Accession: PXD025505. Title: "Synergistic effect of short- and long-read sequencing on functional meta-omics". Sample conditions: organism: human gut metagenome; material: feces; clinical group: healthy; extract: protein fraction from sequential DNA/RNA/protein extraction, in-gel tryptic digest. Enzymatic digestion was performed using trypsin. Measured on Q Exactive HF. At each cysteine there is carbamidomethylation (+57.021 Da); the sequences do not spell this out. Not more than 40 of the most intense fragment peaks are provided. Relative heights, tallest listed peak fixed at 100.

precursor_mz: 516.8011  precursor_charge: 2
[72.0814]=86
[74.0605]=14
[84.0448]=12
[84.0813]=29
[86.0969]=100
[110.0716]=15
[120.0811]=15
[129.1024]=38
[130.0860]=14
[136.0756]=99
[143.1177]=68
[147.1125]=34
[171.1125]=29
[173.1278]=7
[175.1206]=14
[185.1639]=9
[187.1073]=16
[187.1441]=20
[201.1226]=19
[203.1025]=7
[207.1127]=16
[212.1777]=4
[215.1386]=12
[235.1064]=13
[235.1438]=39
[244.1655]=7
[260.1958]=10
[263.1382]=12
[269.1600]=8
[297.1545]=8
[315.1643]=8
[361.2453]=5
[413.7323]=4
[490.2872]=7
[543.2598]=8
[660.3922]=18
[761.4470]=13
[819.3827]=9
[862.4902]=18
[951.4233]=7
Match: AVTTAVETIK
Posterior probability: 0.99
Other contenders: -
Molecular formula: C45H81N11O16
Explained intensity: 65%
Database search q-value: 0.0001
Measured neutral mass: 1031.588 Da
Residues the ladder does not order: A1-V2, A5-V6
Peak identities:
m/z 147.1125: y1 +K
m/z 260.1958: y2 +I
m/z 361.2453: y3 +T
m/z 490.2872: y4 +E
m/z 660.3922: y6 +AV
m/z 761.4470: y7 +T
m/z 862.4902: y8 +T
m/z 171.1125: b2 +AV
m/z 129.1024: y1-H2O
m/z 130.0860: y1-NH3
m/z 143.1177: a2
m/z 244.1655: a3
m/z 173.1278: VT-CO internal
m/z 187.1441: TI-CO internal
m/z 201.1226: VT internal
m/z 203.1025: TT internal
m/z 215.1386: TI internal
m/z 72.0814: imm V
m/z 74.0605: imm T
m/z 84.0448: imm E-H2O
m/z 84.0813: imm K-NH3
m/z 86.0969: imm L/I